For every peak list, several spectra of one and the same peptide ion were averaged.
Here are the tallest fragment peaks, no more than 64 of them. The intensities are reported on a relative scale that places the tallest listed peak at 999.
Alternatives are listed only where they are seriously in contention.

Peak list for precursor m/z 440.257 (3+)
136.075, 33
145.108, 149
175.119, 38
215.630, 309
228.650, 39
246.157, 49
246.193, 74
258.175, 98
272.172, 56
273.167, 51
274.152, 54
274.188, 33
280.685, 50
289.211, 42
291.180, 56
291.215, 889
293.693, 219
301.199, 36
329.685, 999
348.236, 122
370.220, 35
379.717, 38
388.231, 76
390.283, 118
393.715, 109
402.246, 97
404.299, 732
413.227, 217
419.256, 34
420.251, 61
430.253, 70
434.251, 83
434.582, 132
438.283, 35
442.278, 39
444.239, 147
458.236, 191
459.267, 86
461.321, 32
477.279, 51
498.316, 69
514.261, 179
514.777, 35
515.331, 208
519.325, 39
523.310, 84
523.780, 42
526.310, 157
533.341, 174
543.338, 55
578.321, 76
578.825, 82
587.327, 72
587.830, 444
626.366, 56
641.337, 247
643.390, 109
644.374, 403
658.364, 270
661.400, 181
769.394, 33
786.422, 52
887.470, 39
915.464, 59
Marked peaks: y_1 291.215, y_2 404.299, y_3 533.341, y_4 661.400, y_7++ 523.310, b_1 274.152, b_2 430.253, b_2++ 215.630, b_3 543.338, b_3++ 272.172, b_4 658.364, b_4++ 329.685, b_5 786.422, b_5++ 393.715, b_6 915.464, b_6++ 458.236, b_7++ 514.777, y_1-NH3 274.188, y_3-H2O 515.331, y_4-H2O 643.390, y_4-NH3 644.374, b_2-NH3 413.227, b_3-NH3 526.310, b_4-NH3 641.337, b_5-NH3 769.394, a_1 246.157, a_6 887.470, parent-H2O+++ 434.251, parent-NH3+++ 434.582, whole tag 145.108
Candidate: [iTRAQ4plex]-ERLDQELK[iTRAQ4plex]
Confidence: firm, 99%
Mods: an iTRAQ 4-plex tag on the N-terminus and an iTRAQ 4-plex tag on K8
Formula: C51[13C]6H99N15[15N]2O18
Calculated mass: 1317.7496 Da
Matched intensity: 69%
Bond coverage: 7 of 7
Order taken from the database: none

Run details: Sample origin: Plasmodium falciparum. How were the ions fragmented? By HCD.